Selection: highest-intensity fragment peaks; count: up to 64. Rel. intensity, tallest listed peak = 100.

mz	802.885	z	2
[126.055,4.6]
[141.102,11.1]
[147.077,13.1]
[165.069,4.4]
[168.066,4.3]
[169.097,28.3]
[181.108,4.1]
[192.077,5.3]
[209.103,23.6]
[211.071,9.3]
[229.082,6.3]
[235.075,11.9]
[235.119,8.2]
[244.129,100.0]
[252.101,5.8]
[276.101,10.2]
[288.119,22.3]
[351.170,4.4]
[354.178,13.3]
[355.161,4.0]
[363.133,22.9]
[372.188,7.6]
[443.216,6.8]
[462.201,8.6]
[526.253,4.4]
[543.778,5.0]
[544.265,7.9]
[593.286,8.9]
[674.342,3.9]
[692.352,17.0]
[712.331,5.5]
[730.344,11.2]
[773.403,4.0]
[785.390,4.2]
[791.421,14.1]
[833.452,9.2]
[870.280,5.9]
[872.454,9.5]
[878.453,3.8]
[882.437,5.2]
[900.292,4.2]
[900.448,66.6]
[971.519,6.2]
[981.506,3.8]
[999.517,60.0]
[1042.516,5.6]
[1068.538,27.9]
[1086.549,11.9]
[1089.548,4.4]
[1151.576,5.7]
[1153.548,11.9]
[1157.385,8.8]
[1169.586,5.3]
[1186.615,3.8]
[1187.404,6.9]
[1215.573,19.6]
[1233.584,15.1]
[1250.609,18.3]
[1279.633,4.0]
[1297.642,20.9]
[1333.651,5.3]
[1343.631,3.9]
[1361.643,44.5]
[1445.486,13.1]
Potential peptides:
  AHPHTWAVVSM(+15.99)QPAG [99%]
Chemical formula: C71H105N21O20S
Calculated monoisotopic mass: 1603.7565 Da
Intensity explained: 76%
Bond coverage: 10 of 14
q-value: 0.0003
Protein: Putative sensor protein (NVIE_001950, A0A060HFL5)
Observed mass: 1603.755 Da
Fragment assignments: 141.102 (int PA-CO), 147.077 (y2), 169.097 (int PA), 181.108 (a2), 209.103 (b2), 235.075 (int SM(+15.99)), 235.119 (int HP), 244.129 (y3), 276.101 (int M(+15.99)Q), 354.178 (y4-H2O), 355.161 (y4-NH3), 363.133 (int SM(+15.99)Q), 372.188 (y4), 443.216 (b4), 462.201 (int VSM(+15.99)Q), 526.253 (b5-H2O), 543.778 (b10++), 544.265 (b5), 593.286 (int PHTWA), 692.352 (int PHTWAV), 712.331 (b6-H2O), 730.344 (b6), 872.454 (a8), 882.437 (b8-H2O), 900.448 (b8), 971.519 (a9), 981.506 (b9-H2O), 999.517 (b9), 1068.538 (b10-H2O), 1086.549 (b10), 1169.586 (b11-CH4SO), 1215.573 (b11-H2O), 1233.584 (b11), 1297.642 (b12-CH4SO), 1333.651 (a12), 1343.631 (b12-H2O), 1361.643 (b12)

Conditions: Source species: Nitrososphaera viennensis EN76. Sample details: strain: EN76; material: membrane fraction; medium: freshwater medium with ammonium chloride and pyruvate; setting: continuous bioreactor culture; extract: n-dodecyl-beta-D-maltoside solubilised membrane proteins, gel bands. The sample was digested using trypsin. MS used: Q Exactive HF. The software merged each recognised isotope cluster into one peak at charge 1.